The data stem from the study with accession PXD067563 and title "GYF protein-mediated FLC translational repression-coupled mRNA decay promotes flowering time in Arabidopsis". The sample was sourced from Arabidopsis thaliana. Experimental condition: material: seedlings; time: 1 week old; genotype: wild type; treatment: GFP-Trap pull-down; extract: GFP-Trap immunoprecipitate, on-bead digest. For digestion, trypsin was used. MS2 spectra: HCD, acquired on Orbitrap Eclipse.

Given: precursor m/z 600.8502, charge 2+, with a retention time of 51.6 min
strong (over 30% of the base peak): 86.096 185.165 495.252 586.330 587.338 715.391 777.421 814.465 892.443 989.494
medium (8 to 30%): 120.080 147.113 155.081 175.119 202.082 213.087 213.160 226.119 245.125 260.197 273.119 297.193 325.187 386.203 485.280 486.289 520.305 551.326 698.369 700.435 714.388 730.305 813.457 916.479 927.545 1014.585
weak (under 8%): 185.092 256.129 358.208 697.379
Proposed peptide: VSSLNIIEVAR (almost certain, 99%)
Elemental formula: C52H93N15O17; Precursor error: -1.3 ppm; Intensity explained: 22%; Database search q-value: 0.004; Observed mass: 1199.686 Da
Fragment matches:
86.096	imm L/I
175.119	y1
256.129	b3-H2O
551.326	y10++
587.338	y5
700.435	y6
814.465	y7
927.545	y8
1014.585	y9